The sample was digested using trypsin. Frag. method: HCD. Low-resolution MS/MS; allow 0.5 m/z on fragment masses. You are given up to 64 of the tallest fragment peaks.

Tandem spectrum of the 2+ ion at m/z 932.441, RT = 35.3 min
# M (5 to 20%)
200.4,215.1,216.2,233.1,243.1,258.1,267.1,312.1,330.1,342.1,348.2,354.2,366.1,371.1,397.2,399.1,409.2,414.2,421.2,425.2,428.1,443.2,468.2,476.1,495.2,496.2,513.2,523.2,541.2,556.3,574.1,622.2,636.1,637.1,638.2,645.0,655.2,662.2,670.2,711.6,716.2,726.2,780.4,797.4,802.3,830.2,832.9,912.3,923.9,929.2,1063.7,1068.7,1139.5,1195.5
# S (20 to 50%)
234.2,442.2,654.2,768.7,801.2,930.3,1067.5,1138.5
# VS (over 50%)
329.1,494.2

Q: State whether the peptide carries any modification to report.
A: Yes, record carbamidomethylation on C12.

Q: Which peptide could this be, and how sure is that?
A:
1. AQELVNAAHEFC[+57.0215]PYSK	firm

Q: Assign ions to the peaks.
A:
y2-H2O: 216.2
y2: 234.2
b3-NH3: 312.1
b3: 329.1
y3: 397.2
a4: 414.2
b4-NH3: 425.2
b4: 442.2
b4 iso1: 443.2
y4: 494.2
y4 iso1: 495.2
a5: 513.2
b5-H2O: 523.2
b5: 541.2
b6-NH3: 638.2
y5: 654.2
y5 iso1: 655.2
y13²⁺: 768.7
b8-NH3: 780.4
b8: 797.4
y6: 801.2
y6 iso1: 802.3
y14²⁺: 832.9
y7-H2O: 912.3
y7: 930.3
b10: 1063.7
y8: 1067.5
y9: 1138.5
y9 iso1: 1139.5